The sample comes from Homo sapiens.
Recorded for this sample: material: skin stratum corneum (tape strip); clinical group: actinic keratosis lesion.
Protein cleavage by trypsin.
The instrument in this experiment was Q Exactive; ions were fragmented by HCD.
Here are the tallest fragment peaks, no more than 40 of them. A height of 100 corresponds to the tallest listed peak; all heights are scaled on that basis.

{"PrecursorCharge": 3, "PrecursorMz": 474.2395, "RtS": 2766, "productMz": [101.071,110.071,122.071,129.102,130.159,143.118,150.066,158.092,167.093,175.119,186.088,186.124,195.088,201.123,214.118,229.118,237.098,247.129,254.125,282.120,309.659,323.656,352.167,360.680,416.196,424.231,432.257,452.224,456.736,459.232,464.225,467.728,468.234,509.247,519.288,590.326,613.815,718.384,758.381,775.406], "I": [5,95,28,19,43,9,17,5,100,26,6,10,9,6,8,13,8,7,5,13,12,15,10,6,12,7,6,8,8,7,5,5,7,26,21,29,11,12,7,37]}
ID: H[Carbamidomethyl]SGIGHGQASSAVR (prob. 0.60); alternatively [Carbamidomethyl]-HSGIGHGQASSAVR (prob. 0.30)
The peaks do not settle the modification site.
Ions assigned (best match):
mz,ion
167.093,a_1
110.071,immonium H
775.406,y_8
590.326,y_6
175.119,y_1
509.247,b_5
519.288,y_5
323.656,b_6²⁺
282.120,b_2
718.384,y_7
416.196,b_8²⁺
613.815,y_13²⁺
352.167,b_7²⁺
195.088,int. GH
456.736,y_9²⁺
452.224,b_4
758.381,y_8-NH3
468.234,precursor-H2O³⁺
424.231,a_4
432.257,y_4
186.088,int. GQ
254.125,a_2
158.092,y_1-NH3
101.071,immonium Q